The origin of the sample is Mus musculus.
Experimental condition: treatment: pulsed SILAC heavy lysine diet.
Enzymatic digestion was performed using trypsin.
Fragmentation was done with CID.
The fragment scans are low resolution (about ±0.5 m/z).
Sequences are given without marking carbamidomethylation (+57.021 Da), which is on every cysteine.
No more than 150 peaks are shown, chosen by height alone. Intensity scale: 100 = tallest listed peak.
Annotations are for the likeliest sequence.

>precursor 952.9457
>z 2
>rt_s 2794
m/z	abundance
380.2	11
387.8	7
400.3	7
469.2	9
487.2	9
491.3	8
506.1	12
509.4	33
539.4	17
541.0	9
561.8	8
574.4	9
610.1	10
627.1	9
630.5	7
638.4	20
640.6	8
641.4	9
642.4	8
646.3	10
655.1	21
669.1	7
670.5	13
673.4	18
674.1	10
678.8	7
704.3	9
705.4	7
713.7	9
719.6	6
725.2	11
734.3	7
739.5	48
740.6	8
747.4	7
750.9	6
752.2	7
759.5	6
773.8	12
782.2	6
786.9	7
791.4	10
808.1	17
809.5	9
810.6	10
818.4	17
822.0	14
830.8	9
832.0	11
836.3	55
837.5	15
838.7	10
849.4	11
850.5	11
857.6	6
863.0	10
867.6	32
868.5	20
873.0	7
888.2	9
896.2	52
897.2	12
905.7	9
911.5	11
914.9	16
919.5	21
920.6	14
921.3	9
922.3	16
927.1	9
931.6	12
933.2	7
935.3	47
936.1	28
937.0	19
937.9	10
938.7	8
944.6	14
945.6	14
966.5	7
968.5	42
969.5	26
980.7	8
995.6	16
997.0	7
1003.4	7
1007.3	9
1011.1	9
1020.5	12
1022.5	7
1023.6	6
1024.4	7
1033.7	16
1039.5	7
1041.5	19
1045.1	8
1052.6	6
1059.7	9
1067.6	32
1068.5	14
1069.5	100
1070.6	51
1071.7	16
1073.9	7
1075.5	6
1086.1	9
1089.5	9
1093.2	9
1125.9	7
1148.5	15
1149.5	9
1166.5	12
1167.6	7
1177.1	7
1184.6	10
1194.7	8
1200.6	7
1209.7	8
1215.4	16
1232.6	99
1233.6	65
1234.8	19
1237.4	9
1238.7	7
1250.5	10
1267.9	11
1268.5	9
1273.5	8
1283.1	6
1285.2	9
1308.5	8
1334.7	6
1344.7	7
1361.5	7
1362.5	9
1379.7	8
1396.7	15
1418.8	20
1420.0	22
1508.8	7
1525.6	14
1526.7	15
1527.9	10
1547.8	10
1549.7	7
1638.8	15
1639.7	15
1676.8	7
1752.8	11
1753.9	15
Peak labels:
m/z 380.2: y3
m/z 509.4: y4
m/z 638.4: y5
m/z 739.5: y6
m/z 867.6: y7
m/z 968.5: y8
m/z 1069.5: y9
m/z 1232.6: y10
m/z 1418.8: y11
m/z 1547.8: y12
m/z 1676.8: y13
m/z 487.2: b4
m/z 673.4: b5
m/z 836.3: b6
m/z 1166.5: b9
m/z 1396.7: b11
m/z 1525.6: b12
m/z 1638.8: b13
m/z 1752.8: b14
m/z 491.3: y4-18
m/z 1052.6: y9-17
m/z 469.2: b4-18
m/z 818.4: b6-18
m/z 919.5: b7-18
m/z 1020.5: b8-18
m/z 1148.5: b9-18
m/z 1379.7: b11-17
m/z 1508.8: b12-17
m/z 740.6: y6 isotope
m/z 837.5: b6 isotope
m/z 868.5: y7 isotope
m/z 920.6: b7-18 isotope
m/z 969.5: y8 isotope
m/z 1070.6: y9 isotope
m/z 1167.6: b9 isotope
m/z 1233.6: y10 isotope
m/z 1420.0: y11 isotope
m/z 1526.7: b12 isotope
m/z 1639.7: b13 isotope
Best hit: EVEEWYTTQTEELNK[+6.0201]
Confidence: 99%
Modifications: a heavy SILAC label on K15; Formula: C77[13C]6H123N19O32; Theoretical neutral mass: 1903.8783 Da; Precursor error: -0.8 ppm; Protein's organism: Mus musculus; Neutral mass: 1903.877 Da